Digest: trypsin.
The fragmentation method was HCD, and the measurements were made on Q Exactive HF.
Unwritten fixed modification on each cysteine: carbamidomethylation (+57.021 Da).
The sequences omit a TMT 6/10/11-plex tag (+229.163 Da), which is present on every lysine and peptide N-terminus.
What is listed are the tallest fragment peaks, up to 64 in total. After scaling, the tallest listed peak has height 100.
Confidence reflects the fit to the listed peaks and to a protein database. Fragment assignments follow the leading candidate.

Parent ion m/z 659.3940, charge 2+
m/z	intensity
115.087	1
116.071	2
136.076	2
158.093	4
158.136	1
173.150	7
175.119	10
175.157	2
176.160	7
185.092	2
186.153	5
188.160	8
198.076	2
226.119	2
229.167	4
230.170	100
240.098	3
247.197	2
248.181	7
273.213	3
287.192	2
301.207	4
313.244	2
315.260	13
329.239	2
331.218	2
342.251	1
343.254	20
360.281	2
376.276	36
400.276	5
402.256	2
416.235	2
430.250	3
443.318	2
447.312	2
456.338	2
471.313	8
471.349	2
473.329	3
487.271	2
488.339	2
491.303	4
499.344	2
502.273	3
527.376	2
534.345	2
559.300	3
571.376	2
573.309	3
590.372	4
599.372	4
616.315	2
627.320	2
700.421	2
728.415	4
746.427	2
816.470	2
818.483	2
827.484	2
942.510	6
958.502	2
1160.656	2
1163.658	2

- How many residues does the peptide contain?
  Length: 7 residues.

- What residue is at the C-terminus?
  K (lysine).

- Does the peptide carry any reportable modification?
  No modification to report.

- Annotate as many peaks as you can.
  y1 376.276; y2 491.303; y3 590.372; b1 343.254; b2 471.313; b3 599.372; b4 728.415; b5 827.484; b6 942.510; y6-NH3 958.502; a1 315.260; a2 443.318; a3 571.376; a4 700.421; tag ion 230.170

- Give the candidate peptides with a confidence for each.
  1. LQQEVDK 99%

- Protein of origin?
  cysteine--tRNA ligase (EHUX00137_LOCUS22997, A0A7S3WHP8), residues 922 to 928.

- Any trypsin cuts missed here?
  None were missed.